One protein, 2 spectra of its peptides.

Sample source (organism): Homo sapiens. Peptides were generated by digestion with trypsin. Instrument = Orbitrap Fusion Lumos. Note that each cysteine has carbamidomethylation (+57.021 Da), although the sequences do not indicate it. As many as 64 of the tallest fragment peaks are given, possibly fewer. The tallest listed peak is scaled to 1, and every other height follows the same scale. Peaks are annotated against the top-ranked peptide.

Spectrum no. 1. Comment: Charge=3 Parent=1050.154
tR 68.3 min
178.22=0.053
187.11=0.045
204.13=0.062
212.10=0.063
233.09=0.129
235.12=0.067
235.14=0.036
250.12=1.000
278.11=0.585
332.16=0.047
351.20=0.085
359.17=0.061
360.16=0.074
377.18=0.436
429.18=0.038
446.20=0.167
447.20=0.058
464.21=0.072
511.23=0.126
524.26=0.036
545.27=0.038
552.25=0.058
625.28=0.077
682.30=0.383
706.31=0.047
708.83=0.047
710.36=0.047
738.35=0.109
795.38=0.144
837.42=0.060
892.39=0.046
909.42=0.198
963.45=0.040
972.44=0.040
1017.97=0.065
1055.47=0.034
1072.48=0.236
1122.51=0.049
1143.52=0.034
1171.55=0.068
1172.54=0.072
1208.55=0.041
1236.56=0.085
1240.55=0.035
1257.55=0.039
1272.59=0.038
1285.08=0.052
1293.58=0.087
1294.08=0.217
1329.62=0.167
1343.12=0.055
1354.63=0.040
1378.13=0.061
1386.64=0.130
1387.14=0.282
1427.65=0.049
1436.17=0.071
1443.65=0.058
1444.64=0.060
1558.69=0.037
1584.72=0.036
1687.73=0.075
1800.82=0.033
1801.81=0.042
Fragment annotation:
187.11	y(2)-NH3
204.13	y(2)
235.12	int HP
250.12	a(2)
278.11	b(2)
351.20	y(3)
359.17	b(3)-H2O
360.16	b(3)-NH3
377.18	b(3)
446.20	b(4)-H2O
464.21	b(4)
511.23	y(4)
545.27	b(5)-H2O
625.28	y(5)
682.30	y(6)
706.31	int PHIEND
795.38	y(7)
892.39	y(8)-NH3
909.42	y(8)
1017.97	y(18)(2+)
1055.47	y(9)-NH3
1072.48	y(9)
1171.55	y(10)
1172.54	y(21)(2+)
1236.56	y(23)(2+)
1272.59	y(11)
1285.08	y(24)-NH3(2+)
1293.58	y(24)(2+)
1294.08	y(24)(2+) 13C
1329.62	y(12)
1343.12	y(25)(2+)
1378.13	y(26)-NH3(2+)
1386.64	y(26)(2+)
1387.14	y(26)(2+) 13C
1436.17	y(27)(2+)
1444.64	y(13)
1558.69	y(14)
1687.73	y(15)
1800.82	y(16)
1801.81	b(17)-H2O
Leading candidate: NYVSVNGATAHPHIENDGTVYNIGNCFGK
Confidence: confident
Lower-ranked matches: -

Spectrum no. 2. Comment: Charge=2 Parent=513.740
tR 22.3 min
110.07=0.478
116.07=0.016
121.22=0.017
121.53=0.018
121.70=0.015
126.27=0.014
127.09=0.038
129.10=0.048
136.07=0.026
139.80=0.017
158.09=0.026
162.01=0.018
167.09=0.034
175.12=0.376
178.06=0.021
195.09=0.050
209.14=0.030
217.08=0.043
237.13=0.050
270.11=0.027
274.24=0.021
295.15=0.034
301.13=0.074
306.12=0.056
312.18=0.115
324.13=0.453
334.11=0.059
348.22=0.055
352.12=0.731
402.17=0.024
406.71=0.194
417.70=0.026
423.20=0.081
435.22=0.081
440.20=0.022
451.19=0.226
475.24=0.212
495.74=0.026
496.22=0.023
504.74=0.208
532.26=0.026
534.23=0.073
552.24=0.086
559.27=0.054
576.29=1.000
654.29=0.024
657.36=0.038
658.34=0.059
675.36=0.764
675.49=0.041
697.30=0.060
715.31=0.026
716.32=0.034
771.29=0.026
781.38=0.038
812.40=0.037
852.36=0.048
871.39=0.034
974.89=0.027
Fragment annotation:
110.07	imm. H
136.07	imm. Y
158.09	y(1)-NH3
167.09	int GH-CO
175.12	y(1)
195.09	int GH
209.14	int HV-CO
237.13	int HV
295.15	y(2)-NH3
301.13	int YH
312.18	y(2)
324.13	a(3)
334.11	b(3)-H2O
352.12	b(3)
402.17	int TYH
406.71	y(6)(2+)
423.20	a(4)
435.22	y(7)(2+)
451.19	b(4)
475.24	y(3)
504.74	precursor-H2O(2+)
534.23	b(5)-H2O
552.24	b(5)
559.27	y(4)-NH3
576.29	y(4)
675.36	y(5)
697.30	b(6)-H2O
715.31	b(6)
852.36	b(7)
Leading candidate: [+27.9949]-EGHVTYHR
Confidence: probable
Lower-ranked matches: -

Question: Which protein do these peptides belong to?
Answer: Retinoid isomerohydrolase (RPE65, Q16518).

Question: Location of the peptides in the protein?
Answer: EGHVTYHR (74-81), NYVSVNGATAHPHIENDGTVYNIGNCFGK (170-198).

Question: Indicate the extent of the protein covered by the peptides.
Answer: The coverage comes to 37 of 533 residues, or 7%.